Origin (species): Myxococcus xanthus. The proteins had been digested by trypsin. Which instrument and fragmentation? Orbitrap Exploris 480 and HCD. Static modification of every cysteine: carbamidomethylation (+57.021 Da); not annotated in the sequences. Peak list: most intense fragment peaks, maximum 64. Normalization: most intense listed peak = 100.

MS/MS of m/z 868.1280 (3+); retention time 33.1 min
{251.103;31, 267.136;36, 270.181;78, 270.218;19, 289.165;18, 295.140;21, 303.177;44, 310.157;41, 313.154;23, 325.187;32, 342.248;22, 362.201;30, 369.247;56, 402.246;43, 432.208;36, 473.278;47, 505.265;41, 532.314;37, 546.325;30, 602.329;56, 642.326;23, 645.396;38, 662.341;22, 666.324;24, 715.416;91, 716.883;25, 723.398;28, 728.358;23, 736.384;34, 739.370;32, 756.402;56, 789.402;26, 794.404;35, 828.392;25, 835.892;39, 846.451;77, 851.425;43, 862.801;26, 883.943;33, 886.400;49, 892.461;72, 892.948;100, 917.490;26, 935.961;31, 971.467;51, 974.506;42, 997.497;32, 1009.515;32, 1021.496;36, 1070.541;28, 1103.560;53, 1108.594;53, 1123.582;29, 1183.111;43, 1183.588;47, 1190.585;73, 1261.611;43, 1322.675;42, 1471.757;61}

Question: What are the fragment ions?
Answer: y2+ +QR = 303.18, y3+ +V = 402.25, y4+ +A = 473.28, y5+ +E = 602.33, y6+ +L = 715.42, y7+ +M = 846.45, y8+ +Q = 974.51, y9+ +E = 1103.56, y10+ +S = 1190.59, y11+ +A = 1261.61, y13+ +PL = 1471.76, y13++ = 736.38, y17++ = 892.46, y18++ +S = 935.96, b3+ +AVV = 270.18, b4+ +V = 369.25, b5+ +Y = 532.31, b6+ +I = 645.40, y17-NH3++ = 883.94, internal PGGT = 313.15

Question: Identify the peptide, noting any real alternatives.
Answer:
#1 AVVVYISSPGGTPLASEQMLEAVQR 90%

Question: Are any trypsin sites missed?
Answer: No missed sites.

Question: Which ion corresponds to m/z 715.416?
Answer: The peak at m/z 715.416 is y6+: the last 6 residues (LEAVQR), charge 1+.

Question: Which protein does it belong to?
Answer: Signal peptidase (BHS09_18785, A0AAE6G0X7), residues 354 to 378 (shared; other genes: 1).

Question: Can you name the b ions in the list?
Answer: b3, b4, b5 and b6.